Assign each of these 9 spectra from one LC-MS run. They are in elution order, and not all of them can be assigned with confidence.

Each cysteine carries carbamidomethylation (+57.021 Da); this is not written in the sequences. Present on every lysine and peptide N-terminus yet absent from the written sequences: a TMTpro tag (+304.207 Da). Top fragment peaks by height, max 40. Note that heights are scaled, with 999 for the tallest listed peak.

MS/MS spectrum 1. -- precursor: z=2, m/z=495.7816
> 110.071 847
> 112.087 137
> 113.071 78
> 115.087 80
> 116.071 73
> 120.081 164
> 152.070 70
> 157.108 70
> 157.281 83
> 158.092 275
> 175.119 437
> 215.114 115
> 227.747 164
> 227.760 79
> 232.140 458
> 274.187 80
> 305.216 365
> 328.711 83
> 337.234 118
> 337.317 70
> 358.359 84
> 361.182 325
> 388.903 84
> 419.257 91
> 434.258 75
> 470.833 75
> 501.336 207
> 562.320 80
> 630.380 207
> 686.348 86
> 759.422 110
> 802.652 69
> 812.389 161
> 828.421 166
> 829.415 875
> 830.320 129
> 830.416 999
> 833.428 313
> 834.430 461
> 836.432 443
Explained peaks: none
Proposed sequence: not identified

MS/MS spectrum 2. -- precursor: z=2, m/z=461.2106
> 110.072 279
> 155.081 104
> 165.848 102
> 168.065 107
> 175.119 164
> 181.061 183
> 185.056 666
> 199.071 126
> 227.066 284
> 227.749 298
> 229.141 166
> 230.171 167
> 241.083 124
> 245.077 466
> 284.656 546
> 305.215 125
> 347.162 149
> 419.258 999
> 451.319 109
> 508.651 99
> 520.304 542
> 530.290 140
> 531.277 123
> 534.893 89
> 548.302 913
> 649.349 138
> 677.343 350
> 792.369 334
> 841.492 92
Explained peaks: none
Proposed sequence: no peptide assigned

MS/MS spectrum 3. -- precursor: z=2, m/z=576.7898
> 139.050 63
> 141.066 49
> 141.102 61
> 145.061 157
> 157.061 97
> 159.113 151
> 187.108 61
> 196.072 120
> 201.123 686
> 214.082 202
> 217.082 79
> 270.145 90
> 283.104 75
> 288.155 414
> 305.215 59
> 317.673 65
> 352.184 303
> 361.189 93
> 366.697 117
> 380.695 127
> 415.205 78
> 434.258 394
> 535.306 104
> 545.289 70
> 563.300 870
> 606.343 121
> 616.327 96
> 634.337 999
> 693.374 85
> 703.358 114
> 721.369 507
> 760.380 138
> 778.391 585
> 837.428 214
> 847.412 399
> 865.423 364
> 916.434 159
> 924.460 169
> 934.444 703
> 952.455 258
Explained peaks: none
Proposed sequence: no reliable match

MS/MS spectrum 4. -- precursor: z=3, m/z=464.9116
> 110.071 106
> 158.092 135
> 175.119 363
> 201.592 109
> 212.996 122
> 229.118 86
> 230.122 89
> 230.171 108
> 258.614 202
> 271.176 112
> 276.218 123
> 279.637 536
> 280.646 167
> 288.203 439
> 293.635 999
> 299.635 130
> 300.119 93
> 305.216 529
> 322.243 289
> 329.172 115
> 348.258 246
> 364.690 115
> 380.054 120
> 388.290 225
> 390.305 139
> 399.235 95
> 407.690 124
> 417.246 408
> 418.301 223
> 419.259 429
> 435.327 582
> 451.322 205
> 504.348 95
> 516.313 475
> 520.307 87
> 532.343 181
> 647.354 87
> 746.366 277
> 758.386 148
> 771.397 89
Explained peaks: none
Proposed sequence: no reliable match

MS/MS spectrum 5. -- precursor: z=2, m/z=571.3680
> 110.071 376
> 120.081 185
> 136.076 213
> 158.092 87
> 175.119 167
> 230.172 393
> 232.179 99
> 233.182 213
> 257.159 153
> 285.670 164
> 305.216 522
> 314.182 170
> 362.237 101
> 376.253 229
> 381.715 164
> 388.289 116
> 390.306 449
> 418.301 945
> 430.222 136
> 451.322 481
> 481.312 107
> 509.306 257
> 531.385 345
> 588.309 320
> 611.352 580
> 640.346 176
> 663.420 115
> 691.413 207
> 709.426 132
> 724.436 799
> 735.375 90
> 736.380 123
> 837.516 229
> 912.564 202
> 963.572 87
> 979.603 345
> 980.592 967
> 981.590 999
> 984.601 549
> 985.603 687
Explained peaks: none
Proposed sequence: no peptide assigned

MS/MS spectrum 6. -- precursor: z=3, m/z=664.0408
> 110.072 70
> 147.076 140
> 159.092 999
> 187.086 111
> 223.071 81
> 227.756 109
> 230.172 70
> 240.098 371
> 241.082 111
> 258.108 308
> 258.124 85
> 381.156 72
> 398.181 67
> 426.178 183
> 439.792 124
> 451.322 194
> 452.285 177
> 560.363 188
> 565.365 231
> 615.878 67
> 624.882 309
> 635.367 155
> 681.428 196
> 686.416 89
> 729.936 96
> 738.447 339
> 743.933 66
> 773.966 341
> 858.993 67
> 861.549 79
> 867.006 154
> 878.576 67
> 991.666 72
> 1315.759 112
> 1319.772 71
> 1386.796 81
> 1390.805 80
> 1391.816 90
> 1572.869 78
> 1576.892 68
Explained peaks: none
Proposed sequence: not identified

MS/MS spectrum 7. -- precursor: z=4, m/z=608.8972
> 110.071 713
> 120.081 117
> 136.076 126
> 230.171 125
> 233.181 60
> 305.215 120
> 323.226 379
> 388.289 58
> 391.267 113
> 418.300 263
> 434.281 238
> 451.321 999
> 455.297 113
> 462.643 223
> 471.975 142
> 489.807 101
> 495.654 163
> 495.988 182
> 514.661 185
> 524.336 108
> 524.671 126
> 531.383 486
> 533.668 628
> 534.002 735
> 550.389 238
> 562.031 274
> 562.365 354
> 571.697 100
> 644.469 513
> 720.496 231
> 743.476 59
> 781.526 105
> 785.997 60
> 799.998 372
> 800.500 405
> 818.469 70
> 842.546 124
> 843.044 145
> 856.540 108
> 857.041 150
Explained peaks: none
Proposed sequence: unidentified

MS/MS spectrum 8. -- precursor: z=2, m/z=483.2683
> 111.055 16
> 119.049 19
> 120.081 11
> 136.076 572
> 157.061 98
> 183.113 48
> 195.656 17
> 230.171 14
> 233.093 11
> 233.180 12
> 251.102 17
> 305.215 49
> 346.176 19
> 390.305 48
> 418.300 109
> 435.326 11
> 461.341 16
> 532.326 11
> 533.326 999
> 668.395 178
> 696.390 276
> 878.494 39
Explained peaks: none
Proposed sequence: none found

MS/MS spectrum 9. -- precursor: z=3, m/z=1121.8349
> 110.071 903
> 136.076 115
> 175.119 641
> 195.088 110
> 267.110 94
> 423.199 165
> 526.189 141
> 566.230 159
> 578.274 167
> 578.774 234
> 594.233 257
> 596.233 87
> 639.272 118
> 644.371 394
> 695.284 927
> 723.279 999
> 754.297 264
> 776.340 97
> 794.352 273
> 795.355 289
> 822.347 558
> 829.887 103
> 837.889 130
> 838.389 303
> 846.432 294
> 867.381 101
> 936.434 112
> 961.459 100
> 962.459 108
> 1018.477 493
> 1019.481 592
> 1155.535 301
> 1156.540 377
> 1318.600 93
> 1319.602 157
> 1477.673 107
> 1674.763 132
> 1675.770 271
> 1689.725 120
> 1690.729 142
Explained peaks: none
Proposed sequence: not identified

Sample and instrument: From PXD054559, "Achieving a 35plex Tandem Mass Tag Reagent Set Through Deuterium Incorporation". Species: Homo sapiens. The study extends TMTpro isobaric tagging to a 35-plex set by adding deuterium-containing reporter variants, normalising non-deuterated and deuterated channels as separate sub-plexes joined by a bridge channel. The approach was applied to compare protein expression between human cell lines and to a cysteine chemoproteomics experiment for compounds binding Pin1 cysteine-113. Proteins were cut into peptides with trypsin. Frag. method: HCD.